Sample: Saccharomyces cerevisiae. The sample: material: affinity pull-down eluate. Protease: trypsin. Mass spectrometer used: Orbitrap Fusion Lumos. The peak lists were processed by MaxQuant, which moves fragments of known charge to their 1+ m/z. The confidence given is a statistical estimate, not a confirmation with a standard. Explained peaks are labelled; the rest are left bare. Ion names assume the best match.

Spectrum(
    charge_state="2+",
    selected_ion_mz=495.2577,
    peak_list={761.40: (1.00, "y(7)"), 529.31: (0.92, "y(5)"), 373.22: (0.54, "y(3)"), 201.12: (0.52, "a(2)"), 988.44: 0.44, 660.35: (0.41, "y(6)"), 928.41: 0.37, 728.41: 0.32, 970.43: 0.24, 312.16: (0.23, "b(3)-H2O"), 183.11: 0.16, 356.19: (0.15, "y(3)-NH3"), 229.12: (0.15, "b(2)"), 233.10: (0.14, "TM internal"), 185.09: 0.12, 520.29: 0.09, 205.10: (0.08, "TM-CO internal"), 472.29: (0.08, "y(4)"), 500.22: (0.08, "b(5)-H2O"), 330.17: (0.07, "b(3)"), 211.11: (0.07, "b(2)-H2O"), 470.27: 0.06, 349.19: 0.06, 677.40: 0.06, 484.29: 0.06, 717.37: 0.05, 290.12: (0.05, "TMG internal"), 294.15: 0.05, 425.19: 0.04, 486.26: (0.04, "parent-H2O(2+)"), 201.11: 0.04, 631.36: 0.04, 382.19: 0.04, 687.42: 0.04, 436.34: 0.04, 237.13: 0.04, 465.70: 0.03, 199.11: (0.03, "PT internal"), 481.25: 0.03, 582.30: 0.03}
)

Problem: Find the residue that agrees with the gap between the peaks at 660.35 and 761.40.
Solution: Spacing 101.05 -> threonine (T), residue mass 101.05.

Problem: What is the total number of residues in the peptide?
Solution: 9 residues.

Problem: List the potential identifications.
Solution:
1. EVTMGVPTR, 99%

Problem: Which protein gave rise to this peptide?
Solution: Antiviral helicase SKI2 (SKI2, P35207), residues 791 to 799.

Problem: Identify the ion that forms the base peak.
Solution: m/z 761.40: y(7), the last 7 residues (TMGVPTR), charge 1+.

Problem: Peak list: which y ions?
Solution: y3, y4, y5, y6 and y7.

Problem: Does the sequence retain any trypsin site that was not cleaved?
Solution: Count: 0.